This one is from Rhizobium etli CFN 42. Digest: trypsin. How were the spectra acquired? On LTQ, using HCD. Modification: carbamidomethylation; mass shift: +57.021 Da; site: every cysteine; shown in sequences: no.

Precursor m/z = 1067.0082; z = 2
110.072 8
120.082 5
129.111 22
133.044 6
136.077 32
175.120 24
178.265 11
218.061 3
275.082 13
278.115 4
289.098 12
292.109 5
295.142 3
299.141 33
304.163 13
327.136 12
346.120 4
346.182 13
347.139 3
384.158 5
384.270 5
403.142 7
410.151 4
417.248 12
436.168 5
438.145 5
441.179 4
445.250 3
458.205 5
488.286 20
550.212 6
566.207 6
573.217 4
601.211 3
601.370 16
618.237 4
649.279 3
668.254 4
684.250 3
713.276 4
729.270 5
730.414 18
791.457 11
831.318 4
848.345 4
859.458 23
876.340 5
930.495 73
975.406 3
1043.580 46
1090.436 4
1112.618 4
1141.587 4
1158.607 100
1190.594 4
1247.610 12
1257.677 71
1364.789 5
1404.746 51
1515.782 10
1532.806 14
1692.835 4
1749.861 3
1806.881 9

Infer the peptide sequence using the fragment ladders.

The neutral mass is 2132.002 Da for the 2+ precursor at m/z 1067.0082.

y series read C-terminus first; origin at water plus a proton (19.018):
y1 175.120: +156.102 = R
y2 304.163: +129.043 = E
y3 417.248: +113.085 = L/I
y4 488.286: +71.038 = A
y5 601.370: +113.084 = L/I
y6 730.414: +129.044 = E
y7 859.458: +129.044 = E
y8 930.495: +71.037 = A
y9 1043.580: +113.085 = L/I
y10 1158.607: +115.027 = D
y11 1257.677: +99.070 = V
y12 1404.746: +147.069 = F
y13 1532.806: +128.060 = Q
y14 1692.835: +160.029 = C(+57.02)
y15 1749.861: +57.026 = G
y16 1806.881: +57.020 = G
Gap between the last y ion and the whole peptide (MH+): 326.13 = perhaps Y + Y

b ions in order from the N-terminus, measured from a proton (1.007):
b2 327.136: +326.129 = perhaps Y + Y
b3 384.158: +57.022 = G
b4 441.179: +57.021 = G
b5 601.211: +160.032 = C(+57.02)
b6 729.270: +128.059 = Q
b7 876.340: +147.070 = F
b8 975.406: +99.066 = V
b9 1090.436: +115.030 = D

Together the steps give [gap 326.129]GGCQFVDLAEELALER, with each open stretch written as its mass. I and L are not distinguished.

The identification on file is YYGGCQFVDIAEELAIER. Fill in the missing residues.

326.129: YY, 326.127 by calculation
Peptide mass: 2131.988 Da (calculated).

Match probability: 0.99
Fragment ions:
120.082	immonium F
133.044	immonium C(cam)
136.077	immonium Y
175.120	y1
218.061	int(GC)
275.082	int(GGC)
278.115	int(YGG)
289.098	int(CQ)
299.141	a2
304.163	y2
327.136	b2
346.120	int(GCQ)
384.158	b3
403.142	int(GGCQ)
417.248	y3
436.168	int(CQF)
438.145	int(YGGC)
441.179	b4
488.286	y4
573.217	a5
601.211	b5
601.370	y5
729.270	b6
730.414	y6
848.345	a7
859.458	y7
876.340	b7
930.495	y8
975.406	b8
1043.580	y9
1090.436	b9
1141.587	y10-NH3
1158.607	y10
1257.677	y11
1404.746	y12
1515.782	y13-NH3
1532.806	y13
1692.835	y14
1749.861	y15
1806.881	y16